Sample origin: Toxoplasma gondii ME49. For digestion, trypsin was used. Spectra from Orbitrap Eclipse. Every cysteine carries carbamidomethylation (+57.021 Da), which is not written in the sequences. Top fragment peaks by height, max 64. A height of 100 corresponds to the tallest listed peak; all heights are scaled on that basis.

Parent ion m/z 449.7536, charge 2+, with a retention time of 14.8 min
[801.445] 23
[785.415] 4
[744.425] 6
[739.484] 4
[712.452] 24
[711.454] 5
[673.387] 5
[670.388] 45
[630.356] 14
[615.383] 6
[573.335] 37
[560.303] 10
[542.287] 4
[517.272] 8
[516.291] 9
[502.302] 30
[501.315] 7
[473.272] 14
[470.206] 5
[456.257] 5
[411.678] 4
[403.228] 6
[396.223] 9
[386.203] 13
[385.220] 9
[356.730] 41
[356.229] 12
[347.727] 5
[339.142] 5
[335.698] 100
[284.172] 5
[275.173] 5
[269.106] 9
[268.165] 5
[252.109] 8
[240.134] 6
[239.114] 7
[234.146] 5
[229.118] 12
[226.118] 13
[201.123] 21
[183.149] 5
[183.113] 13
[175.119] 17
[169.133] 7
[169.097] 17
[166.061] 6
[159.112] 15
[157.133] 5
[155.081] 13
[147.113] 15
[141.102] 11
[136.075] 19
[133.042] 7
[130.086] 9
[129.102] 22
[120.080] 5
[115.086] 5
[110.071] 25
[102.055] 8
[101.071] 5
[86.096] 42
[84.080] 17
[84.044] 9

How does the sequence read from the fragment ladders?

Precursor (2+) at m/z 449.7536: neutral mass 897.493 Da.

Stepping through the y ions from the C-terminus, beginning from water plus a proton (19.018):
y1 147.113: +128.095 = K
y2 275.173: +128.060 = Q
y3 403.228: +128.055 = Q
y4 502.302: +99.074 = V
y5 573.335: +71.033 = A
y6 670.388: +97.053 = P
y7 785.415: +115.027 = D
Remainder from the last y ion to MH+: 113.08 = L/I

The spectrum matches LDPAVQQK, whose calculated mass is 897.492 Da. The masses do not tell L from I, so that choice is not read from the ladders.

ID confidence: very high
Annotated peaks: y1 at 147.113; y2 at 275.173; y3 at 403.228; y4 at 502.302; y5 at 573.335; y6 at 670.388; y6^2 at 335.698; y7 at 785.415; b2 at 229.118; y1-18 at 129.102; y1-17 at 130.086; y3-18 at 385.220; y3-17 at 386.203; a2 at 201.123; internal-PAV at 268.165; internal-PAVQ at 396.223; immonium Q-17 at 84.044; immonium K-17 at 84.080; immonium L/I at 86.096; immonium Q at 101.071